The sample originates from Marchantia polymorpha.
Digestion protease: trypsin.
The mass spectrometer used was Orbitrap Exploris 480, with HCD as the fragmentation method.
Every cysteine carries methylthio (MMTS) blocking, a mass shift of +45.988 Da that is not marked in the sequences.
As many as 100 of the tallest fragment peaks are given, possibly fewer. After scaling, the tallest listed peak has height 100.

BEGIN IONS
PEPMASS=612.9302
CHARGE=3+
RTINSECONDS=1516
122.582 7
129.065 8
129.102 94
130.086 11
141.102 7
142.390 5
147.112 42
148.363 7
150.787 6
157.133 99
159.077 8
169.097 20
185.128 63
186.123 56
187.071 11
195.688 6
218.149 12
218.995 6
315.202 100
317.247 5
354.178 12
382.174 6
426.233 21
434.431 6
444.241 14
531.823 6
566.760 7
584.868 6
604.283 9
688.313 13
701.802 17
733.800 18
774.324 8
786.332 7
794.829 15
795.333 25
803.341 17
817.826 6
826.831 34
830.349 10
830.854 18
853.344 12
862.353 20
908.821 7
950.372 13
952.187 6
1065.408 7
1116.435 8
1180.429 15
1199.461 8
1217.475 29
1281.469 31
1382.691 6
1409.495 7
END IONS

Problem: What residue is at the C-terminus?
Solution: Lysine (K).

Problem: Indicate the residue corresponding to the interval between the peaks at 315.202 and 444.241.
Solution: The spacing comes out at 129.039. That corresponds to glutamate (E), residue mass 129.043.

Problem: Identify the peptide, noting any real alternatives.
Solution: IAGEGKTDDM(+15.99)DEDEPAK
Confidence: secure, 99%

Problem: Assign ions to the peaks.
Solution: 129.065 = internal-AG, 129.102 = y1-H2O, 130.086 = y1-NH3, 141.102 = internal-PA-CO, 147.112 = y1, 157.133 = a2, 159.077 = internal-GE-CO, 169.097 = internal-PA, 185.128 = b2, 186.123 = internal-GK, 187.071 = internal-GE, 218.149 = y2, 315.202 = y3, 426.233 = y4-H2O, 444.241 = y4, 688.313 = y6, 701.802 = y13-CH4SO++, 733.800 = y13++, 794.829 = y15-CH4SO++, 795.333 = y15-CH4SO++ isotope, 803.341 = y7, 817.826 = y15-H2O++, 826.831 = y15++, 830.349 = y16-CH4SO++, 830.854 = y16-CH4SO++ isotope, 853.344 = y16-H2O++, 862.353 = y16++, 950.372 = y8, 1065.408 = y9, 1116.435 = y10-CH4SO, 1180.429 = y10, 1217.475 = y11-CH4SO, 1281.469 = y11

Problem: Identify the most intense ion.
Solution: m/z 315.202, ion y3, the last 3 residues (PAK), charge 1+.